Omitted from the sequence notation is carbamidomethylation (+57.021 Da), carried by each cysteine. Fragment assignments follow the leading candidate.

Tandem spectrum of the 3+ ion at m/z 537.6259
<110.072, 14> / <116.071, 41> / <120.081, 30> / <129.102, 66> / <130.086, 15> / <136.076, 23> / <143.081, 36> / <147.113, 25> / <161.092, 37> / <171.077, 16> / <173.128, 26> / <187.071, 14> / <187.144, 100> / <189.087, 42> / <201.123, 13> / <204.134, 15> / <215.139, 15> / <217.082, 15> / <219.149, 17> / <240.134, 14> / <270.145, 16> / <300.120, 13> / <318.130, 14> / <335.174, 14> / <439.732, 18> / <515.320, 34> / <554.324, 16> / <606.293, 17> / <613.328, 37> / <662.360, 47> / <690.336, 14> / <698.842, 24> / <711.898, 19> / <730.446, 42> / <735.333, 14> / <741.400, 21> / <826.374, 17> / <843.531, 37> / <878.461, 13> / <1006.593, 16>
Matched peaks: 147.113 is y1 +K; 515.320 is y5; 730.446 is y7 +SK; 843.531 is y8 +L; 1006.593 is y9 +Y; 554.324 is y10++ +T; 662.360 is y12++ +SE; 711.898 is y13++ +V; 189.087 is b2 +ST; 129.102 is y1-H2O; 130.086 is y1-NH3; 201.123 is y2-NH3; 171.077 is b2-H2O; 270.145 is b3-H2O; 161.092 is a2; 300.120 is SET-H2O internal; 318.130 is SET internal; 136.076 is Y immonium
Interpretation: STVSETYLSKPSIAK, confident, 99%
Modified residues: none
Formula: C71H119N17O25
Cleavages seen: 8 of 14
Neutral mass: 1609.856 Da
Order not fixed by the main ion series: S1-T2, S4-E5, S9-K10, P11-A14

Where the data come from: Biological source: Homo sapiens. Proteolytic enzyme: trypsin. Fragmentation = HCD.